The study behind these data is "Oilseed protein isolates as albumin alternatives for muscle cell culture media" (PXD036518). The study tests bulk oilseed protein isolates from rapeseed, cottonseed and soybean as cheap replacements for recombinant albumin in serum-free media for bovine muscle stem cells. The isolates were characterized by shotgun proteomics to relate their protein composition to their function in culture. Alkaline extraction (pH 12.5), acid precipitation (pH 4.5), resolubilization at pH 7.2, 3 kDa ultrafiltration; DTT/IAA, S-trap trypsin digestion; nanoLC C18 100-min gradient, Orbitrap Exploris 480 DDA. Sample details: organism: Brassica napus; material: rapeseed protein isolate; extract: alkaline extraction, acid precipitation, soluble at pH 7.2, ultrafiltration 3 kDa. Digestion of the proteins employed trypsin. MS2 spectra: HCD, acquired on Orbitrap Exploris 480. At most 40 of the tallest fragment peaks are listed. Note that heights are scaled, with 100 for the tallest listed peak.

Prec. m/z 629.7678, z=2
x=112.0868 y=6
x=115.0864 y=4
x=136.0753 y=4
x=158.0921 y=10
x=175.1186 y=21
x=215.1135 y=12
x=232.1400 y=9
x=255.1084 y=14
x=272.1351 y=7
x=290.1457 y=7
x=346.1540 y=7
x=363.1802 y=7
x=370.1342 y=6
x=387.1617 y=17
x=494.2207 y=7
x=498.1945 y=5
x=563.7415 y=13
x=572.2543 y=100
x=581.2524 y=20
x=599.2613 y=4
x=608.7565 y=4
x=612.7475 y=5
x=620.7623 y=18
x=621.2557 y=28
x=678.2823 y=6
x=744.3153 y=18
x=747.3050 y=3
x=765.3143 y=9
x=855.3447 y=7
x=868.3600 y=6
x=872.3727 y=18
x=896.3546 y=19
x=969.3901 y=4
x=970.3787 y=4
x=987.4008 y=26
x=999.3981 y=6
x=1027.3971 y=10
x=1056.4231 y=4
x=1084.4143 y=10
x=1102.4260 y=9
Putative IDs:
1. DRDQYSMMGR [near certain]
Theoretical neutral mass: 1257.5230 Da | Precursor error: -1.6 ppm | Matched intensity: 94% | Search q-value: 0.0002 | Observed mass: 1257.521 Da
Matched peaks: 112.0868 (imm(R-NH3)); 136.0753 (imm(Y)); 158.0921 (y1-NH3+); 175.1186 (y1+); 215.1135 (y2-NH3+); 232.1400 (y2+); 255.1084 (b2-NH3+); 272.1351 (b2+); 346.1540 (y3-NH3+); 363.1802 (y3+); 370.1342 (b3-NH3+); 387.1617 (b3+); 494.2207 (y4+); 498.1945 (b4-NH3+); 563.7415 (y9-NH3++); 572.2543 (y9++); 581.2524 (y5+); 620.7623 (parent-H2O++); 621.2557 (parent-NH3++); 678.2823 (b5+); 744.3153 (y6+); 747.3050 (b6-H2O+); 765.3143 (b6+); 855.3447 (y7-NH3+); 868.3600 (a7+); 872.3727 (y7+); 896.3546 (b7+); 969.3901 (y8-H2O+); 970.3787 (y8-NH3+); 987.4008 (y8+); 999.3981 (a8+); 1027.3971 (b8+); 1056.4231 (a9+); 1084.4143 (b9+)